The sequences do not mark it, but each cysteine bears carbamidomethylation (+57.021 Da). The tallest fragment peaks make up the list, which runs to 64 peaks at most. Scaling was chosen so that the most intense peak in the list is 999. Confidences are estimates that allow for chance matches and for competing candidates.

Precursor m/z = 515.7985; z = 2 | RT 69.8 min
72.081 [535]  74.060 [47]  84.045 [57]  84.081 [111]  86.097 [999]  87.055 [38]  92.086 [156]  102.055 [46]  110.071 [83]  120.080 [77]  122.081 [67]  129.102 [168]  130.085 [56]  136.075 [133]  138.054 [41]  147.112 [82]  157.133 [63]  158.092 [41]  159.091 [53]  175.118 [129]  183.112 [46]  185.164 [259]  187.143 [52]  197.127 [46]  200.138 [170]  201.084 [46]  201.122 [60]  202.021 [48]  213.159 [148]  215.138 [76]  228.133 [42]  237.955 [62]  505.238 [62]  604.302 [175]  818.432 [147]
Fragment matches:
y1+ +R 175.118
y4+ +SNE 505.238
y5+ +V 604.302
y7+ +TL 818.432
b2+ +VL 213.159
y1-NH3+ 158.092
a2+ 185.164
internal LT-CO 187.143
internal LT-H2O 197.127
internal LT 215.138
Imm-V 72.081
Imm-T 74.060
Imm-E-H2O 84.045
Imm-L/I 86.097
Imm-N 87.055
Imm-E 102.055
Interpretation: VLTLVSNER (probable)
Mods: none
Formula: C44H79N13O15
Monoisotopic mass: 1029.5819 Da
Mass error: +0.6 ppm
Intensity explained: 65%
Bonds covered: 4 of 8
Neutral mass: 1029.582 Da
Order taken from the database: V1-L2, T3-L4, S6-E8

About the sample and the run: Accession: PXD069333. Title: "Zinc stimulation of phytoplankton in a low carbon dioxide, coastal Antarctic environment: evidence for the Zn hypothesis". Sample details: organism: marine phytoplankton community (marine metagenome); material: seawater particulate biomass on GFF filter; setting: coastal Antarctic surface ocean, shipboard incubation. Protein digestion was performed with trypsin. The mass spectrometer used for acquisition was Orbitrap Fusion.